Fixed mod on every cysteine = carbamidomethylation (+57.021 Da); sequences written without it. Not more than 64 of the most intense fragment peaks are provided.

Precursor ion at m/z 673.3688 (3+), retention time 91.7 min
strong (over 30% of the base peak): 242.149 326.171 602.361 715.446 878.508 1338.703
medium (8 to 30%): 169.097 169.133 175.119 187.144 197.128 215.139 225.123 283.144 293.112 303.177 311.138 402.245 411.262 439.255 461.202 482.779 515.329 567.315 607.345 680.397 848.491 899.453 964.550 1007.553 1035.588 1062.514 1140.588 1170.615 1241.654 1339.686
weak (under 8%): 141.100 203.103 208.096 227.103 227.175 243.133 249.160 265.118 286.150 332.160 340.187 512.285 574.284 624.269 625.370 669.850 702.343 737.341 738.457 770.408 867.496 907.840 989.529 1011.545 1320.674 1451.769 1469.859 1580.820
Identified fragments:
y1+ +R 175.119
y2+ +Q 303.177
y3+ +V 402.245
y4+ +L 515.329
y5+ +S 602.361
y6+ +L 715.446
y7+ +Y 878.508
y8+ +E 1007.553
y9+ +Y 1170.615
y10+ +A 1241.654
y11+ +P 1338.703
y11++ 669.850
y13+ +EI 1580.820
b2+ +LQ 242.149
b5+ +PVE 567.315
b6+ +I 680.397
b8+ +PA 848.491
b9+ +Y 1011.545
b10+ +E 1140.588
y2-NH3+ 286.150
b2-NH3+ 225.123
internal PA 169.097
internal PV-CO 169.133
internal PV 197.128
internal EI-CO 215.139
internal EI 243.133
internal YE-CO 265.118
internal YE 293.112
internal PVE 326.171
internal PAY 332.160
internal EIP 340.187
internal PVEI 439.255
internal PAYE 461.202
internal PVEIPA 607.345
internal PAYEY 624.269
Match: LQPVEIPAYEYLSLVQR (0.99)
Chemical formula: C94H148N22O27
Monoisotopic mass: 2017.0884 Da
Error: -1.9 ppm
Explained intensity: 75%
Bond coverage: 14 of 16
Source protein: MOB2 protein (SMACR_04592, A0A8S9A766)
Protein positions: 175-191
Residues whose order the peaks leave open: L1-Q2, P3-V4

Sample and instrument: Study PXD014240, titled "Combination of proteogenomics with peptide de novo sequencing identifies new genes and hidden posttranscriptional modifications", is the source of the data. The sample was prepared from Sordaria macrospora. Proteolysis was carried out with trypsin.